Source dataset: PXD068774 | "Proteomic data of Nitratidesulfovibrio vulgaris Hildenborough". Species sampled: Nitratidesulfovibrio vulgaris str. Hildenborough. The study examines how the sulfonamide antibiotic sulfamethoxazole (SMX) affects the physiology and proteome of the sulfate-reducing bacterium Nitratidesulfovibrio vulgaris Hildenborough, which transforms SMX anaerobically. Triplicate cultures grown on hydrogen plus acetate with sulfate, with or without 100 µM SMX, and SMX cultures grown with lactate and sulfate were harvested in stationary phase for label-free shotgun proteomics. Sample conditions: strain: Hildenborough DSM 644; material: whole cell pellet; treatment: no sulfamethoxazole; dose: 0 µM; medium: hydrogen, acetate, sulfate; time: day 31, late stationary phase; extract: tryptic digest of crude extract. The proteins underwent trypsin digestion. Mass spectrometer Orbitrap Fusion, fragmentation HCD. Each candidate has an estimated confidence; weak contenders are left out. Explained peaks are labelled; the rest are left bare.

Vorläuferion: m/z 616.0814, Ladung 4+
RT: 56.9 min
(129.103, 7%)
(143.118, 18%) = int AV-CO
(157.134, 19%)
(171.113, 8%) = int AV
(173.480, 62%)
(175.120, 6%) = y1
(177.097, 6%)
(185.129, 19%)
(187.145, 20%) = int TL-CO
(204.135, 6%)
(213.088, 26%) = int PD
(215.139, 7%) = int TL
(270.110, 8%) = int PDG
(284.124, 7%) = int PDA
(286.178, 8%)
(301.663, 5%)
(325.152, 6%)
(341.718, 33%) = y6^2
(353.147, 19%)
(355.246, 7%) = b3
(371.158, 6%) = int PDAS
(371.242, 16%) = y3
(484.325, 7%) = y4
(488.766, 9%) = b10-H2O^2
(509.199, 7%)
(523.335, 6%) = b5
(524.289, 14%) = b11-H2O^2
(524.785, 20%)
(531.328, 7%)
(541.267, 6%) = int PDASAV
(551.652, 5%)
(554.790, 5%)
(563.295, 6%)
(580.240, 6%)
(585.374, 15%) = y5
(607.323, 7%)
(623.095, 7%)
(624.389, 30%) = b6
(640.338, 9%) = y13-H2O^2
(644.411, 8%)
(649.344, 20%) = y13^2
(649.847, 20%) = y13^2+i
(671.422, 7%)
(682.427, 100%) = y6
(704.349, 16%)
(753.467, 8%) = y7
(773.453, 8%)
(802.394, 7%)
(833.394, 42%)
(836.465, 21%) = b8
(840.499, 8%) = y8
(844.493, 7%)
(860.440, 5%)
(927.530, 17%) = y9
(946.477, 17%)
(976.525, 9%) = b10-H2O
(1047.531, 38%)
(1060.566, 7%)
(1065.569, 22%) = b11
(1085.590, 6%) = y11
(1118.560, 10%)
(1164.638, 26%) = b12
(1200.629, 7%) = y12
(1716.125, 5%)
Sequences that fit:
  VVRPATPDASAVPDGTSSAPTLPVR: high, 99%
Mods: none | Precursor error: -0.3 ppm | Cleavages seen: 16 of 24 | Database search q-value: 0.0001 | From protein: Translation initiation factor IF-2 (infB, Q72ER1) | Residues: 202-226 | Species: Nitratidesulfovibrio vulgaris | Measured neutral mass: 2460.296 Da
Looks chimeric with: LATLEEELEGK (2+, m/z 616.32): b2 185.129, y2 204.135, b3 286.178, y6 704.349, y7 833.394, y8 946.477, y9 1047.531, y10 1118.560